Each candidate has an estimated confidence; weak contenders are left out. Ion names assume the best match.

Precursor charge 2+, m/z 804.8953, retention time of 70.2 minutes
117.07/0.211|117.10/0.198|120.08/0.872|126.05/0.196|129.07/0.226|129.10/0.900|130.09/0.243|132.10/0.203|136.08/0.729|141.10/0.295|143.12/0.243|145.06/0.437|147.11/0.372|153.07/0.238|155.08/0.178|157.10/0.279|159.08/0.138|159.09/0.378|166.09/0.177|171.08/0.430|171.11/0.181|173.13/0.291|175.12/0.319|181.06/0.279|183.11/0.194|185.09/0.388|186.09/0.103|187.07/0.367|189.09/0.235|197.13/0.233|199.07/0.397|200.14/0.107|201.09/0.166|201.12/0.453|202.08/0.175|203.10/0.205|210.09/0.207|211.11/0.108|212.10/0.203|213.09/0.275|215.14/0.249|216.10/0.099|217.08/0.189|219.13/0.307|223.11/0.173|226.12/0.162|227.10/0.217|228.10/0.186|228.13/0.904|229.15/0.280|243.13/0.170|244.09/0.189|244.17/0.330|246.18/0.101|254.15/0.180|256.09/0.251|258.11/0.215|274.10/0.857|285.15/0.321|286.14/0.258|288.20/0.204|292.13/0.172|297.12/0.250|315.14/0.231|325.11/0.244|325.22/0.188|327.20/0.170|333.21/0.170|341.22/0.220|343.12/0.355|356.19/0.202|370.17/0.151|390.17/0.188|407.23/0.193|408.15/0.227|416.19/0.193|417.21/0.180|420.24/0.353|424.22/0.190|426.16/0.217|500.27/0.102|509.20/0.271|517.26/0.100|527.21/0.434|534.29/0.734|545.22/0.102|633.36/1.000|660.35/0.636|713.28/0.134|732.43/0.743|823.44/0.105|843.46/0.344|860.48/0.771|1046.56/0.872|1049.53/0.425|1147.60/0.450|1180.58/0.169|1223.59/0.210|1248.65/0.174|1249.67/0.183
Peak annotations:
147.11 → y1
246.18 → y2
333.21 → y3
420.24 → y4
534.29 → y5
633.36 → y6
732.43 → y7
860.48 → y8
1046.56 → y9
1147.60 → y10
1248.65 → y11
217.08 → b2
274.10 → b3
129.10 → y1-H2O
130.09 → y1-NH3
229.15 → y2-NH3
517.26 → y5-NH3
843.46 → y8-NH3
199.07 → b2-H2O
256.09 → b3-H2O
343.12 → b4-H2O
545.22 → b6-H2O
189.09 → a2
327.20 → internal QVV
159.09 → imm(W)
Sequences that fit:
  ESGSTTWQVVNSSVK	secure
PTMs: none | Formula: C68H109N19O26 | Explained intensity: 35% | Bond coverage: 13 of 14 | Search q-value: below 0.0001 | From protein: Titin isoform X1 (ttn.2, A0AC58GHF7) | Location: 27477-27491 | Observed mass: 1607.776 Da | Residues the ladder does not order: E1-S2

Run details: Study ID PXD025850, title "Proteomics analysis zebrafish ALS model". Organism(s): Danio rerio. Conditions of this sample: material: whole larvae; time: 6 days post fertilization. Peptides were produced with trypsin as the protease. The instrument used was Q Exactive.